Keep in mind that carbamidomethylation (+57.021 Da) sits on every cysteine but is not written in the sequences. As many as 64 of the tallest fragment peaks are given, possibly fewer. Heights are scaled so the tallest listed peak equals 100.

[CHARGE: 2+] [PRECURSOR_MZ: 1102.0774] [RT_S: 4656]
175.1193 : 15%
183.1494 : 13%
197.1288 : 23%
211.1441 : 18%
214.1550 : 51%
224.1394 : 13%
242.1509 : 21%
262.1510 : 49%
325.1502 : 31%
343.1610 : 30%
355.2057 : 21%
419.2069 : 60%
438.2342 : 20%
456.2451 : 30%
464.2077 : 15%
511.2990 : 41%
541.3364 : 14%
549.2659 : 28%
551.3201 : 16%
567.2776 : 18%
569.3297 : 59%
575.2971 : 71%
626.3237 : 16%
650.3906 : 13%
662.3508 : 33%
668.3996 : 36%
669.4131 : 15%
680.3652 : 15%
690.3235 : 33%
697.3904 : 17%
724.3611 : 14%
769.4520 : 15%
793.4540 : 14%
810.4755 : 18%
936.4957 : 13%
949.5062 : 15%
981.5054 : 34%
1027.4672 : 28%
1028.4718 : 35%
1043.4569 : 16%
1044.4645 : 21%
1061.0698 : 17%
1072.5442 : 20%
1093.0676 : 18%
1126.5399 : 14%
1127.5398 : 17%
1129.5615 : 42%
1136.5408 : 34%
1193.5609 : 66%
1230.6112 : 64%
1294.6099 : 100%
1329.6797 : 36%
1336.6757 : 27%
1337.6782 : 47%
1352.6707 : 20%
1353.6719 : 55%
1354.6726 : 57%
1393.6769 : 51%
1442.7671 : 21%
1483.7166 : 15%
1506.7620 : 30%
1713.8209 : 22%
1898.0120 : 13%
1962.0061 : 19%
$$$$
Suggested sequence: QLPSGTLLVTGPYSVN(+0.98)GVPM(+15.99)R (fairly confident, 95%); QLPSGTLLVTGPYSVN(+0.98)GVP(+15.99)MR (doubtful, 5%)
Modified residues: deamidation on N16 and oxidation on M20; Theoretical neutral mass: 2202.1355 Da; Precursor error: +2.2 ppm; Backbone bonds with an ion: 10 of 20; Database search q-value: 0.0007; Observed mass: 2202.140 Da; Residues whose order the peaks leave open: Q1-L2, P3-L7, P12-V15, G17-V18, P19-M20
Identified fragments for the first candidate: 175.12: y1; 419.21: y3; 575.30: y5; 690.32: y6; 1136.54: y10; 1193.56: y11; 1294.61: y12; 1393.68: y13; 1506.76: y14; 1962.01: y19; 981.51: y19²⁺; 242.15: b2; 697.39: b7; 810.48: b8; 511.30: y5-CH4SO; 626.32: y6-CH4SO; 1072.54: y10-CH4SO; 1129.56: y11-CH4SO; 1230.61: y12-CH4SO; 1329.68: y13-CH4SO; 1442.77: y14-CH4SO; 1898.01: y19-CH4SO; 949.51: y19-CH4SO²⁺; 224.14: b2-H2O; 567.28: b6-NH3; 680.37: b7-NH3; 214.16: a2; 1093.07: p-H2O²⁺; 343.16: PSGT internal; 456.25: PSGTL internal; 569.33: PSGTLL internal

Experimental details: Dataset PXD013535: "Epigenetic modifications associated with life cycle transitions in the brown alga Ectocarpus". The sample was taken from Ectocarpus siliculosus. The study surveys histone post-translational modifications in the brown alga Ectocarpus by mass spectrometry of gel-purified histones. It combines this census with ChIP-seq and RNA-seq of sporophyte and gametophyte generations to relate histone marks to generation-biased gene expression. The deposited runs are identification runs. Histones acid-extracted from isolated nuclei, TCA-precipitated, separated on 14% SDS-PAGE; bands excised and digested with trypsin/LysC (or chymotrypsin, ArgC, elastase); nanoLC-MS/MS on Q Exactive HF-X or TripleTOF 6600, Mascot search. Sample details: strain: Ec32; material: histones from isolated nuclei; extract: acid-extracted histones, SDS-PAGE gel band, protease digest. The protease used was trypsin. How were the spectra acquired? On Q Exactive HF-X, using HCD.